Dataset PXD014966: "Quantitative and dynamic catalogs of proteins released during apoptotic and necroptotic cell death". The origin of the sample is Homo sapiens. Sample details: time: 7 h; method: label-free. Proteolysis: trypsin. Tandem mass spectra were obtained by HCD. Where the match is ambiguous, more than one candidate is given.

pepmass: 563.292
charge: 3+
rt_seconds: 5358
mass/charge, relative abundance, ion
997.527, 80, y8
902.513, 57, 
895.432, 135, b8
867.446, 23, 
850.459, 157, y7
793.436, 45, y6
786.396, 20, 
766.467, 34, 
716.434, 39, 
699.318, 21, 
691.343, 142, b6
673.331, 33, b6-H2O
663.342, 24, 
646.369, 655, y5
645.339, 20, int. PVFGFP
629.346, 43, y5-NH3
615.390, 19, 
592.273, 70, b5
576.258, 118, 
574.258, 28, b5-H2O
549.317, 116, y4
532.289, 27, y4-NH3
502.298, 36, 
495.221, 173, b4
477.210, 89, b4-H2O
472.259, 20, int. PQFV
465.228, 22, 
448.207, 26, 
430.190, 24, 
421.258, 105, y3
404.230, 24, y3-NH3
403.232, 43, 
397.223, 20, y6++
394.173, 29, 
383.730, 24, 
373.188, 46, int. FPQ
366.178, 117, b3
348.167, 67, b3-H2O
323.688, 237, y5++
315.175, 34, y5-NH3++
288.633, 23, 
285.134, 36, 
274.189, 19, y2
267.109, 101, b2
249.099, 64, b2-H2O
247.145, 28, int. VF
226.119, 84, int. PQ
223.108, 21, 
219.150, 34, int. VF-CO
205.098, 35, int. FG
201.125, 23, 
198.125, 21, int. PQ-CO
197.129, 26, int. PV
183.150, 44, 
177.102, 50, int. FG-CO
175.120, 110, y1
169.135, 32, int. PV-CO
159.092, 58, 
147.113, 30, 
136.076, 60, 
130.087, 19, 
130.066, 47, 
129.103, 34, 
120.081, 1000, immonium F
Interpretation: EHVEPVFGFPQFVR - 0.99
Mods: none; Calculated mass: 1686.8518 Da; Matched intensity: 81%; From protein: Ribonuclease H2 subunit A (RNASEH2A, O75792); Location: 222-235; Taxon: Homo sapiens; Residues whose order the peaks leave open: E1-H2